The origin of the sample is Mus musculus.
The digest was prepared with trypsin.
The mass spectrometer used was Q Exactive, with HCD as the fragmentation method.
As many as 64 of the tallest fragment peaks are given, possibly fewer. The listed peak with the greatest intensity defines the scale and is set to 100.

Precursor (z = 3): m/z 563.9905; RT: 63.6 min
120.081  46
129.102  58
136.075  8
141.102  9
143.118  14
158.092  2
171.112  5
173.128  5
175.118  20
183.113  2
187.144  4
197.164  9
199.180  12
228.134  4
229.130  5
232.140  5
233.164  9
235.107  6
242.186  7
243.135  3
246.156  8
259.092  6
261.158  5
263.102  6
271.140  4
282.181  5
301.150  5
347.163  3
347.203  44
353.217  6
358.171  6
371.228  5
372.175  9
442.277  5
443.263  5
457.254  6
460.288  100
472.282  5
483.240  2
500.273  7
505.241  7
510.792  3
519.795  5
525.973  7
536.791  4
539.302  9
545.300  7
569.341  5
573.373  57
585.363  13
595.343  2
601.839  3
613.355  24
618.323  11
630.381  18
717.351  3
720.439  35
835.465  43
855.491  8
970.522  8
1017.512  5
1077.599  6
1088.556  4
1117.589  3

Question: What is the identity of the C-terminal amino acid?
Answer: It is arginine (R).

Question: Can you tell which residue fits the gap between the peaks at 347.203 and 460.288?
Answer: The two peaks differ by 113.085; this matches leucine or isoleucine (L/I), residue mass 113.084.

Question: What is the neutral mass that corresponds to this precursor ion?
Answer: (m/z − 1.00728) × 3 = 1688.950 Da.

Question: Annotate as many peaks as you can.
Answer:
y1 +R 175.118
y2 +A 246.156
y3 +T 347.203
y4 +L 460.288
y5 +L 573.373
y6 +F 720.439
y7 +D 835.465
y8 +K(gg) 1077.599
y8++ 539.302
b2 +KI 242.186
b3 +E 371.228
b4 +E 500.273
b5 +I 613.355
b6 +K(gg) 855.491
b7 +D 970.522
b8 +F 1117.589
y1-NH3 158.092
y2-NH3 229.130
y4-H2O 442.277
y4-NH3 443.263
b3-H2O 353.217
b4-NH3 483.240
b5-H2O 595.343
a5 585.363
int FL-CO 233.164
int DF-CO 235.107
int IE 243.135
int EE 259.092
int FL 261.158
int DF 263.102
int K(gg)D 358.171
int IEE 372.175
int K(gg)DF 505.241
int IK(gg)DF 618.323
imm. F 120.081

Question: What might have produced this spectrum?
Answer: KIEEIK(gg)DFLLTAR
Confidence in the match: 0.99
Other candidates: none in contention